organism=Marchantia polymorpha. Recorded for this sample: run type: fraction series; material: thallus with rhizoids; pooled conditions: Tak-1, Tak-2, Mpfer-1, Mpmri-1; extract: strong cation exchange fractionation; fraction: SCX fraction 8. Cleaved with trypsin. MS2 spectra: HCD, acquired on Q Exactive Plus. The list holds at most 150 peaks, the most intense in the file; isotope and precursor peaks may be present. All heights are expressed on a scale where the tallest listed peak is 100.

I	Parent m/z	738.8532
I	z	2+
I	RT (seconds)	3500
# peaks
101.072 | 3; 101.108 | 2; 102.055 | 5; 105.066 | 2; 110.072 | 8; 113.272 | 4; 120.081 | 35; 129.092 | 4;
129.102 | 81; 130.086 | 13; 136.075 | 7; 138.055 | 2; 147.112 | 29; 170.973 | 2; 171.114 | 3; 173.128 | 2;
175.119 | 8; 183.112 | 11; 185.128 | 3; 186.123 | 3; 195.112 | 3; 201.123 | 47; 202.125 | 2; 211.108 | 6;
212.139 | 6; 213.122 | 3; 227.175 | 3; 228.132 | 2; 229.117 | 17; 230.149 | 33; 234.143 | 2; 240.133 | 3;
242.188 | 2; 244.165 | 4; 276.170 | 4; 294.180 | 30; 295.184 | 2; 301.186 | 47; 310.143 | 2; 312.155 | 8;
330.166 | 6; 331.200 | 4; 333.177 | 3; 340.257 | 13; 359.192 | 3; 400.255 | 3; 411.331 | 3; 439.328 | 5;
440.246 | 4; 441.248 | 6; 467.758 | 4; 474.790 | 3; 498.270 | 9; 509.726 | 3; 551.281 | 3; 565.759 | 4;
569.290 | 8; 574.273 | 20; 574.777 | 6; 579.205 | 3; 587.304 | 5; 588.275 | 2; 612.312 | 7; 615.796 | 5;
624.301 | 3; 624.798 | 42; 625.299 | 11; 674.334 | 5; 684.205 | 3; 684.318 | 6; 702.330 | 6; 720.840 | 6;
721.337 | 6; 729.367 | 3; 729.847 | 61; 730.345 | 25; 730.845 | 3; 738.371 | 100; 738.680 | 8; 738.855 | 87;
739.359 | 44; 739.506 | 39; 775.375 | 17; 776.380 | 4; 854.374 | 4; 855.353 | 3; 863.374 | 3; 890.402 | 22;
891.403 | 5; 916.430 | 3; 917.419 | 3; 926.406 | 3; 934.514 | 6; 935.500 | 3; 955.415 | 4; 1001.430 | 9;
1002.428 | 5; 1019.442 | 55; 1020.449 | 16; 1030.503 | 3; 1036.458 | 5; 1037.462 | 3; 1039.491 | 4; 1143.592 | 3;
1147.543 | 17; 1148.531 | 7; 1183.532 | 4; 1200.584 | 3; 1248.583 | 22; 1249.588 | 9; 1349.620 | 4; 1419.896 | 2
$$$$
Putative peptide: EVTKEDYNGFFK
Chance of being right: 99%
Precursor mass error: -1.0 ppm | Share of listed intensity explained: 69% | Bond coverage: 11 of 11 | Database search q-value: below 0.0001 | Measured neutral mass: 1475.692 Da
Marked peaks:
m/z 147.112: y1
m/z 294.180: y2
m/z 441.248: y3
m/z 498.270: y4
m/z 612.312: y5
m/z 775.375: y6
m/z 890.402: y7
m/z 1019.442: y8
m/z 1147.543: y9
m/z 574.273: y9++
m/z 1248.583: y10
m/z 624.798: y10++
m/z 674.334: y11++
m/z 229.117: b2
m/z 330.166: b3
m/z 587.304: b5
m/z 702.330: b6
m/z 1036.458: b9
m/z 1183.532: b10
m/z 129.102: y1-H2O
m/z 130.086: y1-NH3
m/z 276.170: y2-H2O
m/z 1001.430: y8-H2O
m/z 565.759: y9-NH3++
m/z 615.796: y10-H2O++
m/z 211.108: b2-H2O
m/z 312.155: b3-H2O
m/z 440.246: b4-H2O
m/z 569.290: b5-H2O
m/z 684.318: b6-H2O
m/z 509.726: b9-H2O++
m/z 102.055: a1
m/z 201.123: a2
m/z 729.847: parent-H2O++
m/z 738.855: parent++
m/z 212.139: int TK-H2O
m/z 230.149: int TK
m/z 359.192: int TKE
m/z 101.108: imm K
m/z 120.081: imm F
m/z 136.075: imm Y
m/z 202.125: a2 M+1
m/z 295.184: y2 M+1
m/z 574.777: y9++ M+1
m/z 625.299: y10++ M+1
m/z 730.345: parent-H2O++ M+1
m/z 730.845: parent-H2O++ M+2
m/z 739.359: parent++ M+1
m/z 776.380: y6 M+1
m/z 891.403: y7 M+1
m/z 1002.428: y8-H2O M+1
m/z 1020.449: y8 M+1
m/z 1037.462: b9 M+1
m/z 1249.588: y10 M+1